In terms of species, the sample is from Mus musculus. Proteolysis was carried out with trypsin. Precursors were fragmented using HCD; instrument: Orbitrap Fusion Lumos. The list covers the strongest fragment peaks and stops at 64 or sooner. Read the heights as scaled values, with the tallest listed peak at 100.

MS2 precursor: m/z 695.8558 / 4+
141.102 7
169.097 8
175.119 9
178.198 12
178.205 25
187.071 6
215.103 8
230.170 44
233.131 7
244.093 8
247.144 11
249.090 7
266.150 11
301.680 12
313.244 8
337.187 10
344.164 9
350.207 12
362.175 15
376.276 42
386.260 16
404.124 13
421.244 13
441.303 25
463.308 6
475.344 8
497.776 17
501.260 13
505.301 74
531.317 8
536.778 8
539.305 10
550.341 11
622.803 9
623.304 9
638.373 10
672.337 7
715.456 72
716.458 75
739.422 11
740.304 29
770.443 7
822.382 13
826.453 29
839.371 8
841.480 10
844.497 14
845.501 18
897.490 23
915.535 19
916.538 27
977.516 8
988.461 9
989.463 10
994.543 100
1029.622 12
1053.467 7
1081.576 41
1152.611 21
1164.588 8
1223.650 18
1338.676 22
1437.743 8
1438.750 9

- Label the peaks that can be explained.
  {"175.12": "y1 +R", "539.31": "y4 +NHL", "638.37": "y5 +V", "739.42": "y6 +T", "247.14": "y6^3", "826.45": "y7 +S", "897.49": "y8 +A", "994.54": "y9 +P", "497.78": "y9^2", "1081.58": "y10 +S", "1152.61": "y11 +A", "1223.65": "y12 +A", "1338.68": "y13 +D", "1437.74": "y14 +V", "505.30": "b2 +M[+15.9949]K[+229.1629]", "301.68": "b3^2 +P", "350.21": "b4^2 +P", "770.44": "b5 +A", "841.48": "b6 +A", "421.24": "b6^2", "501.26": "b7^2 +C[+57.0215]", "536.78": "b8^2 +A", "622.80": "b10^2 +GD", "672.34": "b11^2 +V", "977.52": "y9-NH3", "441.30": "b2-CH4SO", "141.10": "int PA-CO", "169.10": "int PA", "187.07": "int DA", "215.10": "int DV", "244.09": "int AGD", "266.15": "int PPA", "337.19": "int PPAA", "404.12": "int C[+57.0215]AGD", "230.17": "intact tag", "623.30": "b10^2 13C", "1438.75": "y14 13C"}

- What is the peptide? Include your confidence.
  M[+15.9949]K[+229.1629]PPAAC[+57.0215]AGDVVDAASPASTVNHLR, probability 98%

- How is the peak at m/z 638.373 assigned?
  Peak at m/z 638.373, assigned y5: the last 5 residues (VNHLR), charge 1+.

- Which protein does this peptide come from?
  Thimet oligopeptidase (Thop1, Q8C1A5), residues 1 to 25.

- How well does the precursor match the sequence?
  Calculated m/z 695.8560 implies an error of -0.3 ppm.